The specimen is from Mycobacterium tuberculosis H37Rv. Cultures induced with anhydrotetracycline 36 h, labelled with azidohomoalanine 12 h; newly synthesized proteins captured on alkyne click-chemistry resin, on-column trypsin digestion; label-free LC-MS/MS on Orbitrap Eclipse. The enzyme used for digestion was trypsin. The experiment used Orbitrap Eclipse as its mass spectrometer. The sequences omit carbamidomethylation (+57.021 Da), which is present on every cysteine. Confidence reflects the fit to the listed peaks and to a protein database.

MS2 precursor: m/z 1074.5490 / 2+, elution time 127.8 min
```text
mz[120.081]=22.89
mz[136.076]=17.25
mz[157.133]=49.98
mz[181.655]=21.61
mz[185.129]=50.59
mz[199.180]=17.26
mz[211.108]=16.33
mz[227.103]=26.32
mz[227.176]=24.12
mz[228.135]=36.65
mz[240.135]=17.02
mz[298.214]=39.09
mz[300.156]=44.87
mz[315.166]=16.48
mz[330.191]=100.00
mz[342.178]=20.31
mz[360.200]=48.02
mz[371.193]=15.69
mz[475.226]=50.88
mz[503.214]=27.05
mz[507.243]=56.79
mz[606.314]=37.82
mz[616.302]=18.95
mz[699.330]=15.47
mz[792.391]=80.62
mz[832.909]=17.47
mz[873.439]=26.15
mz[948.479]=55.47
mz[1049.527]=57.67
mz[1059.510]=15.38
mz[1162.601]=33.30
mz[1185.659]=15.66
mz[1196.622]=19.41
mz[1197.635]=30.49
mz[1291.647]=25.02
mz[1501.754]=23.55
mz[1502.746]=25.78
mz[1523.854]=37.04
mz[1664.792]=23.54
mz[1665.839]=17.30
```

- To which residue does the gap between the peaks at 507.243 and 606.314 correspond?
  Gap 99.071: valine (V), residue mass 99.068.

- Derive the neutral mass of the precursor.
  (m/z − 1.00728) × 2 = 2147.083 Da.

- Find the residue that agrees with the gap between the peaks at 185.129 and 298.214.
  The distance between the peaks is 113.085, which fits the residue mass of leucine or isoleucine (L/I), 113.084.

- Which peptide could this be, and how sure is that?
  ALIADPEFELTGVWVSSDAK
Match probability: 0.99
Other possibilities: none

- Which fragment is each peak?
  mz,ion
507.243,y5+
606.314,y6+
792.391,y7+
948.479,y9+
1049.527,y10+
1162.601,y11+
1291.647,y12+
1664.792,y15+
832.909,y15++
185.129,b2+
298.214,b3+
315.166,y3-H2O+
873.439,y8-H2O+
157.133,a2+
199.180,internal LI-CO
227.103,internal PE
227.176,internal LI
300.156,internal IAD
503.214,internal PEFE
616.302,internal PEFEL
120.081,imm(F)

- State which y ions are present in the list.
  y5, y6, y7, y9, y10, y11, y12 and y15.

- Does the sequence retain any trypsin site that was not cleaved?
  It has none.

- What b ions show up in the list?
  b2 and b3.

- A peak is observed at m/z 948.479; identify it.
  m/z 948.479 corresponds to y9+, i.e. the last 9 residues (GVWVSSDAK), charge 1+.